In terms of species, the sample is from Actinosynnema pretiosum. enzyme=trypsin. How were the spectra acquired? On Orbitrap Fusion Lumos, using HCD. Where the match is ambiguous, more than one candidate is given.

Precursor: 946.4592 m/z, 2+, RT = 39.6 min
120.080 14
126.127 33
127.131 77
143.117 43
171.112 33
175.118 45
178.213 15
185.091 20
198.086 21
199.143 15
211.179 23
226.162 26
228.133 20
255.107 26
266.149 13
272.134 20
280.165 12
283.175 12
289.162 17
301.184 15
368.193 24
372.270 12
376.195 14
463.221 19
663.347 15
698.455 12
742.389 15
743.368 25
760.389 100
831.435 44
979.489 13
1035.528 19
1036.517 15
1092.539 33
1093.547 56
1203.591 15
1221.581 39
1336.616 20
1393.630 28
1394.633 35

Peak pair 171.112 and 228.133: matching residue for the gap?
The peaks are 57.021 apart, matching glycine (G) with residue mass 57.021.

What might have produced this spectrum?
GLGTGLGDEGGFAPSLSSNR, probability 0.99

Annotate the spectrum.
175.12: y1
289.16: y2
376.20: y3
463.22: y4
663.35: y6
760.39: y7
831.44: y8
1035.53: y10
1092.54: y11
1221.58: y12
1336.62: y13
1393.63: y14
171.11: b2
228.13: b3
272.13: y2-NH3
742.39: y7-H2O
743.37: y7-NH3
1203.59: y12-H2O
368.19: b5-H2O
143.12: a2
185.09: int PS
120.08: imm. F
1394.63: y14 M+1